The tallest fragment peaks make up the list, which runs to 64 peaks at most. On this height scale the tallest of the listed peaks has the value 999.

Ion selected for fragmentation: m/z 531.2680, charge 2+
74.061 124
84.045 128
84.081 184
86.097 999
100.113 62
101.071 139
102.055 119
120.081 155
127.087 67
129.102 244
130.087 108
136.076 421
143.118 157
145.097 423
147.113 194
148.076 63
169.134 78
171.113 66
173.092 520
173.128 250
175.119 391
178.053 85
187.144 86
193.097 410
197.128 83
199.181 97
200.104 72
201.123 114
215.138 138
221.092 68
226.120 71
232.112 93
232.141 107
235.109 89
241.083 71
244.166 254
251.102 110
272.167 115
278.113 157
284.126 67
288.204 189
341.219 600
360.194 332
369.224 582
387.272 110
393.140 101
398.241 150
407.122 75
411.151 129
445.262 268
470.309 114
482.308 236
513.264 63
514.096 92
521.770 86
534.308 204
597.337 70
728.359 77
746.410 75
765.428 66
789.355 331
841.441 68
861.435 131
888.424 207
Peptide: YGINTD[Carbamidomethyl]PPK 0.70
Neutral mass: 1060.521 Da
Annotated peaks:
mz,ion
74.061,imm. T
84.081,imm. K-NH3
86.097,imm. L/I
129.102,y1-H2O
130.087,y1-NH3
136.076,imm. Y
147.113,y1
193.097,a2
221.092,b2
244.166,y2
341.219,y3
513.264,y4
728.359,y6
841.441,y7

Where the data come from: This sample is of Homo sapiens origin. The study asks how the long non-coding RNA LINC00955 suppresses colorectal cancer growth. Biotinylated LINC00955 RNA was used as a bait in an RNA pull-down from colorectal cancer cell lysate, and the bound proteins were identified by mass spectrometry. A negative control probe (antisense LINC00955) was run alongside. For digestion, trypsin was used. Tandem mass spectra were obtained on Q Exactive HF by means of HCD fragmentation.